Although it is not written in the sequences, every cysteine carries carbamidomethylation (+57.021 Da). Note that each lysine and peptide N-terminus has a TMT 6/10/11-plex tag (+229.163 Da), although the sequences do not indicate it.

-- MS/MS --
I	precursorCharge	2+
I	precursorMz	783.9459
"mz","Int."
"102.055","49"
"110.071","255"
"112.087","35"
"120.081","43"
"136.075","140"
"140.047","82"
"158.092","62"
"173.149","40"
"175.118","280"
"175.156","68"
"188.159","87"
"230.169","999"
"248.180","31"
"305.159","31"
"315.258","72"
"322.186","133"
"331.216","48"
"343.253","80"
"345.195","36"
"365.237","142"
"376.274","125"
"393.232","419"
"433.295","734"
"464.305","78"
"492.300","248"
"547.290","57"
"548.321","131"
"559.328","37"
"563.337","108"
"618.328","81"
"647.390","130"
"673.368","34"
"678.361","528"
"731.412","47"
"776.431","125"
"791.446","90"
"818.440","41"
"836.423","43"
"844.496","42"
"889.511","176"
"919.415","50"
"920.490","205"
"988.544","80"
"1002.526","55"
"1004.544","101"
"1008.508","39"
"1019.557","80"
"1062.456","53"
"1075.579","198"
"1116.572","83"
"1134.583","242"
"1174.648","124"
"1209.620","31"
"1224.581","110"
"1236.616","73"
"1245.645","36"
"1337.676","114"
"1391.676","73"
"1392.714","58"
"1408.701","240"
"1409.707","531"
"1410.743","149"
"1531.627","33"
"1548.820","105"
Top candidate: YVADIEVDGK (99%)
Modifications: only the fixed ones; Theoretical neutral mass: 1565.8707 Da; Mass error: +4.2 ppm; Intensity explained: 59%; Source protein: Uncharacterized protein (NEMVEDRAFT_v1g243859, A7S9Y5)
Fragment annotation: cleaved tag (230.169), y2 (433.295), b4 (678.361), b1 (393.232), b2 (492.300), b8 (1134.583), b6 (920.490), y8 (1075.579), y6 (889.511), a1 (365.237), imm Y (136.075), y3 (548.321), y4 (647.390), y1 (376.274), y5 (776.431), y9 (1174.648), b3 (563.337), y7 (1004.544), b5 (791.446), b8-H2O (1116.572), b7 (1019.557), a2 (464.305), imm E (102.055)

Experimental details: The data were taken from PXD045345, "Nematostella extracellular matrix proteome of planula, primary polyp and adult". Taxonomy: Nematostella vectensis. Recorded for this sample: material: decellularized mesoglea (extracellular matrix). For digestion, trypsin was used. MS/MS acquired on Q Exactive.